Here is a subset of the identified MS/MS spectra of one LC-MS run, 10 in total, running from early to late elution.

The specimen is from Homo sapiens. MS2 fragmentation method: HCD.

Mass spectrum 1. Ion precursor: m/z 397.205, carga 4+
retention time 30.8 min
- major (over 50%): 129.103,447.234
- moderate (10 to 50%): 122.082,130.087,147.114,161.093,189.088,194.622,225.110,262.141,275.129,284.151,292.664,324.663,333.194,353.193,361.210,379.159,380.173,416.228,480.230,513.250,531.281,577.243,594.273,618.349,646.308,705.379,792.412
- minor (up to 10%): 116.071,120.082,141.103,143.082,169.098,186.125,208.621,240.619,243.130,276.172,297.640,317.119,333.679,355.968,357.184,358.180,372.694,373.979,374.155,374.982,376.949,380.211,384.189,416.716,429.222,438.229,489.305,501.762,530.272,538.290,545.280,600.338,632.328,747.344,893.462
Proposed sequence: KFGM[+15.9949]NVTSSEKVDK (prob. 0.99)
Protein: Phosphatidylinositol-3,5-bisphosphate 3-phosphatase MTMR14 (MTMR14, Q8NCE2)
Ions assigned:
147.114  y1+
262.141  y2+
361.210  y3+
489.305  y4+
618.349  y5+
705.379  y6+
353.193  y6++
792.412  y7+
893.462  y8+
447.234  y8++
276.172  b2+
333.194  b3+
480.230  b4+
240.619  b4++
594.273  b5+
297.640  b5++
129.103  y1-H2O+
130.087  y1-NH3+
600.338  y5-H2O+
438.229  y8-H2O++
545.280  y10-NH3++
416.228  b4-CH4SO+
530.272  b5-CH4SO+
577.243  b5-NH3+
161.093  internal TS-CO
189.088  internal TS
120.082  immonium F

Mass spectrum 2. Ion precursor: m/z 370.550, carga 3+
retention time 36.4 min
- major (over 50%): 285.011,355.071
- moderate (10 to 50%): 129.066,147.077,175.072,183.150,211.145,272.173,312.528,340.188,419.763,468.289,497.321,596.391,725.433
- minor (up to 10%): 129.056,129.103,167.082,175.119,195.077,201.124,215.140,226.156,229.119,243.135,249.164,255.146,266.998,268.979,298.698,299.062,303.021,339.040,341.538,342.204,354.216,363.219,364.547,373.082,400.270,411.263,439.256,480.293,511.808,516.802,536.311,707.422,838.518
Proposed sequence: SSPLEVPKPR (prob. 0.99)
Protein: Phosphatidylinositol-3,5-bisphosphate 3-phosphatase MTMR14 (MTMR14, Q8NCE2)
Ions assigned:
175.119  y1+
272.173  y2+
400.270  y3+
497.321  y4+
249.164  y4++
596.391  y5+
298.698  y5++
725.433  y6+
363.219  y6++
838.518  y7+
419.763  y7++
468.289  y8++
312.528  y8+++
511.808  y9++
341.538  y9+++
175.072  b2+
255.146  y2-NH3+
480.293  y4-NH3+
707.422  y6-H2O+
354.216  y6-H2O++
147.077  a2+
364.547  prec-H2O+++
340.188  internal PLE
342.204  internal LEV
439.256  internal PLEV
536.311  internal PLEVP

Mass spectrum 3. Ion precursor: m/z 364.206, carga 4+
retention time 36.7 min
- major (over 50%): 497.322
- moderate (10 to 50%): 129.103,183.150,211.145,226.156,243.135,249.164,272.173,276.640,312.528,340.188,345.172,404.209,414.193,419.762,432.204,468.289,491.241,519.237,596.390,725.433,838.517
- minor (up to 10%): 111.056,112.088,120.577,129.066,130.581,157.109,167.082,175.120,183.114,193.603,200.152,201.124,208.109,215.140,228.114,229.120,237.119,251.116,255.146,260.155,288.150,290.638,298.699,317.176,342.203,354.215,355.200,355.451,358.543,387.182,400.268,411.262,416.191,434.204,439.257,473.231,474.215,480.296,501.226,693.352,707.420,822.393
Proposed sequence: RMGSSPLEVPKPR (prob. 0.99)
Protein: Phosphatidylinositol-3,5-bisphosphate 3-phosphatase MTMR14 (MTMR14, Q8NCE2)
Ions assigned:
175.120  y1+
272.173  y2+
400.268  y3+
497.322  y4+
249.164  y4++
596.390  y5+
298.699  y5++
725.433  y6+
838.517  y7+
419.762  y7++
468.289  y8++
312.528  y8+++
288.150  b2+
345.172  b3+
432.204  b4+
519.237  b5+
157.109  y1-H2O+
255.146  y2-NH3+
480.296  y4-NH3+
707.420  y6-H2O+
354.215  y6-H2O++
414.193  b4-H2O+
501.226  b5-H2O+
251.116  b5-H2O++
260.155  a2+
317.176  a3+
404.209  a4+
491.241  a5+
183.150  internal PL-CO
201.124  internal EV-CO
211.145  internal PL
215.140  internal LE-CO
226.156  internal PK
229.120  internal EV
243.135  internal LE
340.188  internal PLE
342.203  internal LEV
439.257  internal PLEV
112.088  immonium R-NH3

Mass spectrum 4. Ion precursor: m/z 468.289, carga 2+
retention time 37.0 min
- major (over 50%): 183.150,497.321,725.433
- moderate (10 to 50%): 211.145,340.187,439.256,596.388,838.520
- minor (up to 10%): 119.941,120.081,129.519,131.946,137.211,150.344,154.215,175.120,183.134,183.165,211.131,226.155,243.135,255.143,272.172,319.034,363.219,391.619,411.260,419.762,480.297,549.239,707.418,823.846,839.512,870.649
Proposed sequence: PLEVPKPR (prob. 0.99)
Protein: Phosphatidylinositol-3,5-bisphosphate 3-phosphatase MTMR14 (MTMR14, Q8NCE2)
Ions assigned:
175.120  y1+
272.172  y2+
497.321  y4+
596.388  y5+
725.433  y6+
363.219  y6++
838.520  y7+
419.762  y7++
211.145  b2+
340.187  b3+
439.256  b4+
255.143  y2-NH3+
480.297  y4-NH3+
707.418  y6-H2O+
183.150  a2+
411.260  a4+
226.155  internal PK
243.135  internal LE

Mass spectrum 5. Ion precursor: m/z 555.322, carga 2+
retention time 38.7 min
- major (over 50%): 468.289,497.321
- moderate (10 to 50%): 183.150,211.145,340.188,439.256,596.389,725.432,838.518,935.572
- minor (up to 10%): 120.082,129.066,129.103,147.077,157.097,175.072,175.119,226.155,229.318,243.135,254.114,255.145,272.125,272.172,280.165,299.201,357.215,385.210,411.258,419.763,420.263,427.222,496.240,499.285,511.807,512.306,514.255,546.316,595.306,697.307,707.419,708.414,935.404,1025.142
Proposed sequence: SSPLEVPKPR (prob. 0.99)
Protein: Phosphatidylinositol-3,5-bisphosphate 3-phosphatase MTMR14 (MTMR14, Q8NCE2)
Ions assigned:
175.119  y1+
272.172  y2+
497.321  y4+
596.389  y5+
725.432  y6+
838.518  y7+
419.763  y7++
935.572  y8+
468.289  y8++
511.807  y9++
175.072  b2+
272.125  b3+
385.210  b4+
514.255  b5+
255.145  y2-NH3+
707.419  y6-H2O+
254.114  b3-H2O+
496.240  b5-H2O+
595.306  b6-H2O+
147.077  a2+
357.215  a4+
546.316  prec-H2O++
183.150  internal PL-CO
211.145  internal PL
226.155  internal PK
243.135  internal LE
340.188  internal PLE
427.222  internal SPLE
439.256  internal PLEV
512.306  y9++ 13C

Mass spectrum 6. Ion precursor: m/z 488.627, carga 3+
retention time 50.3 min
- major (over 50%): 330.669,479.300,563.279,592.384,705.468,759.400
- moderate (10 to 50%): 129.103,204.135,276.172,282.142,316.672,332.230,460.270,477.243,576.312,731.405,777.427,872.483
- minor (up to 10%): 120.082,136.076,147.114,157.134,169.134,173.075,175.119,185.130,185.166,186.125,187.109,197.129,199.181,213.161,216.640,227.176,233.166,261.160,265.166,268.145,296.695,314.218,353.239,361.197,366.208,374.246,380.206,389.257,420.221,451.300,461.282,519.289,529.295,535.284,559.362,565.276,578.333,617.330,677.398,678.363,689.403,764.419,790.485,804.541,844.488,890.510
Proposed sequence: RFVC[+57.0215]PVILFKGK (prob. 0.99)
Protein: Phosphatidylinositol-3,5-bisphosphate 3-phosphatase MTMR14 (MTMR14, Q8NCE2)
Ions assigned:
147.114  y1+
204.135  y2+
332.230  y3+
479.300  y4+
592.384  y5+
296.695  y5++
705.468  y6+
353.239  y6++
804.541  y7+
451.300  y8++
563.279  b4+
282.142  b4++
330.669  b5++
759.400  b6+
380.206  b6++
872.483  b7+
129.103  y1-H2O+
186.125  y2-H2O+
187.109  y2-NH3+
314.218  y3-H2O+
535.284  a4+
731.405  a6+
844.488  a7+
169.134  internal PV-CO
185.166  internal VI-CO
197.129  internal PV
199.181  internal IL-CO
213.161  internal VI
227.176  internal IL
233.166  internal LF-CO
261.160  internal LF
276.172  internal FK
374.246  internal ILF
389.257  internal LFK
120.082  immonium F

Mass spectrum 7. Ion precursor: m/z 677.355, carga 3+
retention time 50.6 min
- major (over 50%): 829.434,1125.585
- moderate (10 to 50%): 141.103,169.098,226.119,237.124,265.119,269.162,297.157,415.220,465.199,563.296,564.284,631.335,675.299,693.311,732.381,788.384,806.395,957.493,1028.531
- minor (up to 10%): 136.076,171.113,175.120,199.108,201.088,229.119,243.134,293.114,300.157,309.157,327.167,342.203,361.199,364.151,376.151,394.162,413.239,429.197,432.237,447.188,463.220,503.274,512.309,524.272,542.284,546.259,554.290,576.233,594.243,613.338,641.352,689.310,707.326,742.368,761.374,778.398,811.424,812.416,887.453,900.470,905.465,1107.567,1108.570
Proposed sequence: TYEAVELVPAGAPTQAAWR (prob. 0.99)
Protein: Phosphatidylinositol-3,5-bisphosphate 3-phosphatase MTMR14 (MTMR14, Q8NCE2)
Ions assigned:
175.120  y1+
361.199  y2+
432.237  y3+
503.274  y4+
631.335  y5+
732.381  y6+
829.434  y7+
415.220  y7++
900.470  y8+
957.493  y9+
1028.531  y10+
1125.585  y11+
563.296  y11++
265.119  b2+
394.162  b3+
465.199  b4+
693.311  b6+
806.395  b7+
905.465  b8+
811.424  y7-H2O+
1107.567  y11-H2O+
554.290  y11-H2O++
376.151  b3-H2O+
447.188  b4-H2O+
546.259  b5-H2O+
675.299  b6-H2O+
788.384  b7-H2O+
887.453  b8-H2O+
237.124  a2+
778.398  a7+
141.103  internal PA-CO
169.098  internal PA
171.113  internal AV
199.108  internal PT
201.088  internal EA
226.119  internal PAG
229.119  internal VE
243.134  internal EL
293.114  internal YE
297.157  internal PAGA
300.157  internal EAV
309.157  internal PTQ-H2O
327.167  internal PTQ
342.203  internal VEL
364.151  internal YEA
413.239  internal AVEL
429.197  internal EAVE
463.220  internal YEAV
136.076  immonium Y
1108.570  y11-H2O+ 13C

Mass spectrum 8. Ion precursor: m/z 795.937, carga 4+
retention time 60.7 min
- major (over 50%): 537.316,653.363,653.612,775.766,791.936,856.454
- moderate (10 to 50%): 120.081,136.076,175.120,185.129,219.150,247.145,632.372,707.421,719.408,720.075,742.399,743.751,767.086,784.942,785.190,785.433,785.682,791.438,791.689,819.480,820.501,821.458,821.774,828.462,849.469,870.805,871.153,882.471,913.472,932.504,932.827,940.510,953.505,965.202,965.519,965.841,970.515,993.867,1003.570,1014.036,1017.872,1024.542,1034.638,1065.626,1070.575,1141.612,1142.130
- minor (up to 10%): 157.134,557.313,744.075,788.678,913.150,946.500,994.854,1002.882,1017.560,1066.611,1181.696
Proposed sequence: LAALSDRETRLQEVRSAFLAAYSSTVGLR (prob. 0.90)
Protein: Phosphatidylinositol-3,5-bisphosphate 3-phosphatase MTMR14 (MTMR14, Q8NCE2)
Ions assigned:
175.120  y1+
632.372  y6+
719.408  y7+
882.471  y8+
953.505  y9+
1024.542  y10+
849.469  y16++
775.766  y21+++
870.805  y23+++
185.129  b2+
856.454  b8+
557.313  b10++
742.399  b13++
791.936  b14++
767.086  b21+++
821.458  b22+++
913.150  b25+++
1002.882  b28+++
940.510  b17-NH3++
1014.036  b18-NH3++
1070.575  b19-NH3++
1141.612  b21-NH3++
157.134  a2+
828.462  a8+
791.438  prec-H2O++++
791.689  prec-NH3++++
120.081  immonium F
136.076  immonium Y

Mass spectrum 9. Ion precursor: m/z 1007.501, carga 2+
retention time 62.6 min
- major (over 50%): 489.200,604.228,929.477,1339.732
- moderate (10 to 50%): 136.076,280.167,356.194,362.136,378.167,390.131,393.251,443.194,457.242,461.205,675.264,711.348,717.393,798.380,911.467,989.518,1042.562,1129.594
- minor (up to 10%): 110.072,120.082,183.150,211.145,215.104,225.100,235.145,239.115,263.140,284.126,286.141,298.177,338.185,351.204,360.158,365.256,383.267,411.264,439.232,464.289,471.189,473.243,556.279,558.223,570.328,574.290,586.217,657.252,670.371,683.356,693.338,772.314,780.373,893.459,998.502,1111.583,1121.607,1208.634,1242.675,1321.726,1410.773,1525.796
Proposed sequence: [-17.0265]-QDYVDAPLSIPDFLTHSL (prob. 0.99)
Protein: Phosphatidylinositol-3,5-bisphosphate 3-phosphatase MTMR14 (MTMR14, Q8NCE2)
Ions assigned:
356.194  y3+
457.242  y4+
570.328  y5+
717.393  y6+
929.477  y8+
1042.562  y9+
1129.594  y10+
1242.675  y11+
1339.732  y12+
670.371  y12++
1410.773  y13+
1525.796  y14+
390.131  b3+
489.200  b4+
604.228  b5+
675.264  b6+
772.314  b7+
338.185  y3-H2O+
439.232  y4-H2O+
911.467  y8-H2O+
1111.583  y10-H2O+
1321.726  y12-H2O+
471.189  b4-H2O+
586.217  b5-H2O+
657.252  b6-H2O+
362.136  a3+
461.205  a4+
998.502  prec-H2O++
183.150  internal PL-CO
211.145  internal PL
215.104  internal VD
225.100  internal HS
235.145  internal YV-CO
239.115  internal TH
263.140  internal YV
280.167  internal PLS-H2O
284.126  internal DAP
286.141  internal VDA
298.177  internal PLS
360.158  internal PDF
378.167  internal DYV
411.264  internal PLSI
473.243  internal IPDF
574.290  internal PDFLT
711.348  internal PDFLTH
110.072  immonium H
120.082  immonium F
136.076  immonium Y

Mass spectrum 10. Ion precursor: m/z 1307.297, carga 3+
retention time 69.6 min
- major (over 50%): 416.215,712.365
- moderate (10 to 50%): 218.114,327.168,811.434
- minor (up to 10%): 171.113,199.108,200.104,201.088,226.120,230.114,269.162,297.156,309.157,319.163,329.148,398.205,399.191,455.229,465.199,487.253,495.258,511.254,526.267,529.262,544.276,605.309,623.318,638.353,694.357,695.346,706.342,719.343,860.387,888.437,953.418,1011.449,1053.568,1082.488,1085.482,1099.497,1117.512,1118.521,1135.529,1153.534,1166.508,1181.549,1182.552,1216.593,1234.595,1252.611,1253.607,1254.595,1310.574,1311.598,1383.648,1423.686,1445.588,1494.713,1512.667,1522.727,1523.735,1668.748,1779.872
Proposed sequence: GSTTSLGSDFSLVMESSPGATGSFTYEAVELVPAGAPTQA (prob. 0.90)
Protein: Phosphatidylinositol-3,5-bisphosphate 3-phosphatase MTMR14 (MTMR14, Q8NCE2)
Ions assigned:
218.114  y2+
319.163  y3+
416.215  y4+
487.253  y5+
544.276  y6+
712.365  y8+
811.434  y9+
1053.568  y11+
953.418  b10+
1153.534  b12+
1252.611  b13+
1383.648  b14+
200.104  y2-H2O+
201.088  y2-NH3+
398.205  y4-H2O+
399.191  y4-NH3+
526.267  y6-H2O+
694.357  y8-H2O+
329.148  b4-H2O+
529.262  b6-H2O+
1135.529  b12-H2O+
1234.595  b13-H2O+
1668.748  b17-H2O+
171.113  internal LG
199.108  internal PT
226.120  internal PGA
230.114  internal TQ
297.156  internal PAGA
309.157  internal PTQ-H2O
327.168  internal PTQ
465.199  internal TYEA
495.258  internal PAGAPT
1253.607  b13+ 13C